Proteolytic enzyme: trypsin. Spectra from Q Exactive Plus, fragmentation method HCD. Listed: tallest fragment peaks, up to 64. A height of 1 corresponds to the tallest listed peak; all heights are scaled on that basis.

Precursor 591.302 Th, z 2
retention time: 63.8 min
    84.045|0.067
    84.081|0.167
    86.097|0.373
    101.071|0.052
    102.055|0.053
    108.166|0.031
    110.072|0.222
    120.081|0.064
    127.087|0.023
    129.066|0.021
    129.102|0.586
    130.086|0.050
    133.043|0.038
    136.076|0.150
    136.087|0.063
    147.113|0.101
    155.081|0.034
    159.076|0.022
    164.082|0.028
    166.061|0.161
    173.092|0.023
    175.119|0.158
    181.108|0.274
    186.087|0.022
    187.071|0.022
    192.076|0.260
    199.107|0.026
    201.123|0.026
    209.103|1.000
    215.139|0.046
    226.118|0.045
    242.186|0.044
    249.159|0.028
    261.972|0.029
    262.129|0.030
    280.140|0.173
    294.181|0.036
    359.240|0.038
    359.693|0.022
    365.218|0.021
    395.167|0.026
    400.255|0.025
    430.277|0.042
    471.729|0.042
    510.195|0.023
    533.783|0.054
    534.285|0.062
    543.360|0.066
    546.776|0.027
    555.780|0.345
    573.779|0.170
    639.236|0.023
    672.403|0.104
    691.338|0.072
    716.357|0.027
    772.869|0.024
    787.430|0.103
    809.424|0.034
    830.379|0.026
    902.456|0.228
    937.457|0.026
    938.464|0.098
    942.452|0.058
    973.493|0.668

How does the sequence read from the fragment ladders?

Precursor record: m/z 591.302 | charge 2+ | neutral mass 1180.589 Da.

Beginning at water plus a proton (19.018), read the y ions from the C-terminus:
y1 175.119: +156.101 = R
y3 359.240: +184.121 = a gap (could be A + L/I, in either order)
y4 430.277: +71.037 = A
y5 543.360: +113.083 = L/I
y6 672.403: +129.043 = E
y7 787.430: +115.027 = D
y8 902.456: +115.026 = D
y9 973.493: +71.037 = A
Last y -> MH+ (whole peptide): 208.10 = a gap (could be A + H, in either order)

The b ladder begins at 1.007 (a proton) and is read from the N-terminus:
b2 209.103: +208.096 = a gap (could be A + H, in either order)
b3 280.140: +71.037 = A
b4 395.167: +115.027 = D
b5 510.195: +115.028 = D
b6 639.236: +129.041 = E

Reading, N- to C-terminus: [208.096 Da]ADDELA[184.121 Da]R (unresolved stretches are given as masses). I and L are not distinguished.

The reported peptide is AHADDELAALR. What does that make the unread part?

Gap 208.096 -> AH (208.096)
Gap 184.121 -> AL (184.121)
Whole peptide: calculated 1180.584 Da, measured 1180.589.

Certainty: 99%
Matched peaks: 84.045: immonium E-H2O; 86.097: immonium L/I; 102.055: immonium E; 110.072: immonium H; 159.076: AD-CO internal; 175.119: y1; 181.108: a2; 187.071: AD internal; 209.103: b2; 262.129: b3-H2O; 280.140: b3; 359.240: y3; 395.167: b4; 430.277: y4; 510.195: b5; 543.360: y5; 546.776: y10-H2O^2+; 555.780: y10^2+; 639.236: b6; 672.403: y6; 787.430: y7; 902.456: y8; 973.493: y9